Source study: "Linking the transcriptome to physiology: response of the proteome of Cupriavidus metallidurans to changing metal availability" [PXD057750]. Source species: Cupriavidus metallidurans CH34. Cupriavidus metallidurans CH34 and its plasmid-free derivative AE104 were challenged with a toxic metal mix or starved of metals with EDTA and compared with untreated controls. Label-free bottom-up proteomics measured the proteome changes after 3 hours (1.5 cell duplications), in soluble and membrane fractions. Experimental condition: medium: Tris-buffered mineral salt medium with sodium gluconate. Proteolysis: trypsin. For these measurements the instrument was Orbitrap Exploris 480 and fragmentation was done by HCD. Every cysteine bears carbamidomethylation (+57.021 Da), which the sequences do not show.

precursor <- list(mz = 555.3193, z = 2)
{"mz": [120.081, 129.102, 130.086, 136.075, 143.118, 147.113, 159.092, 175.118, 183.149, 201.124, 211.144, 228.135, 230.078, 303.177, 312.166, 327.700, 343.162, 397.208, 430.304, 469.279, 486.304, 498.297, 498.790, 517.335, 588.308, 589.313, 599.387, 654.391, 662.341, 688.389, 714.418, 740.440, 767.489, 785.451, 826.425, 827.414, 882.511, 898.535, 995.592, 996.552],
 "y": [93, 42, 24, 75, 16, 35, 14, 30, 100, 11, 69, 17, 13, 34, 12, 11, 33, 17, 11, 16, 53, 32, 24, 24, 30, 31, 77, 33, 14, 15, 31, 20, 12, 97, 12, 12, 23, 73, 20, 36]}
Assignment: INDIHSLGLK
Confidence: 99%
Modified residues: none; Molecular formula: C49H84N14O15; Intensity explained: 24%; Bond coverage: 8 of 9; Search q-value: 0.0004; Peptide ends: one end was not made by the enzyme; Order not shown by the fragments: G8-L9
Assigned peaks:
y1-H2O: 129.102
y1-NH3: 130.086
y1: 147.113
b2: 228.135
y6 2+: 327.700
b3: 343.162
b7 2+: 397.208
y4: 430.304
y5: 517.335
y6: 654.391
y7: 767.489
y8: 882.511
y9: 996.552